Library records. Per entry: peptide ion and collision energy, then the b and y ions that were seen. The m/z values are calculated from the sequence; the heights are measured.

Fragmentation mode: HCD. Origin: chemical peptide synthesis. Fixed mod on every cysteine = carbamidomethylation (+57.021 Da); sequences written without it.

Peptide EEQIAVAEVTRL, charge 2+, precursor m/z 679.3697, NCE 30
<pre>
- peak 132.1019 9 "y1"
- peak 259.0925 7 "b2"
- peak 288.2030 6 "y2"
- peak 387.1510 41 "b3"
- peak 389.2507 10 "y3"
- peak 488.3191 14 "y4"
- peak 500.2351 8 "b4"
- peak 571.2722 7 "b5"
- peak 617.3617 23 "y5"
- peak 688.3988 77 "y6"
- peak 787.4672 58 "y7"
- peak 858.5043 100 "y8"
- peak 971.5884 28 "y9"
- peak 1099.6470 8 "y10"
</pre>

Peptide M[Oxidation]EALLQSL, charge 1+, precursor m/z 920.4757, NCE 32
<pre>
- peak 132.1019 3 "y1"
- peak 277.0853 46 "b2"
- peak 347.1925 5 "y3"
- peak 348.1224 100 "b3"
- peak 460.2766 2 "y4"
- peak 461.2065 53 "b4"
- peak 574.2905 13 "b5"
- peak 702.3491 2 "b6"
- peak 789.3811 2 "b7"
</pre>

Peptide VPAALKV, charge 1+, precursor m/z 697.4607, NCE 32
<pre>
- peak 197.1284 13 "b2"
- peak 246.1812 39 "y2"
- peak 268.1656 21 "b3"
- peak 339.2027 100 "b4"
- peak 359.2653 21 "y3"
- peak 430.3024 20 "y4"
- peak 452.2867 73 "b5"
- peak 501.3395 5 "y5"
- peak 580.3817 43 "b6"
- peak 598.3923 53 "y6"
</pre>

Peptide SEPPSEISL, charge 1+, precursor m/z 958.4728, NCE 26
<pre>
- peak 411.1874 5 "b4"
- peak 627.2620 7 "b6"
- peak 645.3454 3 "y6"
- peak 740.3461 22 "b7"
- peak 742.3981 100 "y7"
- peak 827.3781 7 "b8"
</pre>